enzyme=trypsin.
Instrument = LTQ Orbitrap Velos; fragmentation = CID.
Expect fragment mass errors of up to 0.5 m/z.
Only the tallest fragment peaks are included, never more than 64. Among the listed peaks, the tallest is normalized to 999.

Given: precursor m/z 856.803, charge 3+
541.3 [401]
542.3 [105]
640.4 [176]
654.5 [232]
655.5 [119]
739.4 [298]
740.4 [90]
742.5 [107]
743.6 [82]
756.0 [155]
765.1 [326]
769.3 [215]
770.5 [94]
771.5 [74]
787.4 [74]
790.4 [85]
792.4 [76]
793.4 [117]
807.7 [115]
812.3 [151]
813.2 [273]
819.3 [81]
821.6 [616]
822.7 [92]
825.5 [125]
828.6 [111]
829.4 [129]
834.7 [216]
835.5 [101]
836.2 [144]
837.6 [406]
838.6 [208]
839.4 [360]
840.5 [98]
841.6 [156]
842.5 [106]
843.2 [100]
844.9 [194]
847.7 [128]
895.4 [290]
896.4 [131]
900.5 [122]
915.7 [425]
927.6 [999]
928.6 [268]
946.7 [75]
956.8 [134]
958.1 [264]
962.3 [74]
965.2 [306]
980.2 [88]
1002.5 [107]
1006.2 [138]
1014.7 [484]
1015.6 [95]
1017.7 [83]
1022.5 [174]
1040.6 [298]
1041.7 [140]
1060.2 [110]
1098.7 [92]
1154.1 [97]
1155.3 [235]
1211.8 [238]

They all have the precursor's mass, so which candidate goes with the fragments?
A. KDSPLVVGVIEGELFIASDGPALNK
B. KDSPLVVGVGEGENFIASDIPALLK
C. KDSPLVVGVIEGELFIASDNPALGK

KDSPLVVGVGEGENFIASDIPALLK, choice B.

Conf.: near certain
Fragment ions: 541.3 -> y5; 654.5 -> y6; 769.3 -> y7; 927.6 -> y9; 1040.6 -> y10; 837.6 -> y16^2+; 915.7 -> y18^2+; 965.2 -> y19^2+; 640.4 -> b6; 739.4 -> b7; 895.4 -> b9; 765.1 -> b15^2+; 821.6 -> b16^2+; 900.5 -> b18^2+; 958.1 -> b19^2+; 1098.7 -> b22^2+; 1155.3 -> b23^2+; 1014.7 -> y20^2+ or b20^2+; 1211.8 -> b24^2+ or y24-H2O^2+; 542.3 -> y5 M+1; 655.5 -> y6 M+1; 740.4 -> b7 M+1; 770.5 -> y7 M+1; 896.4 -> b9 M+1; 928.6 -> y9 M+1; 1041.7 -> y10 M+1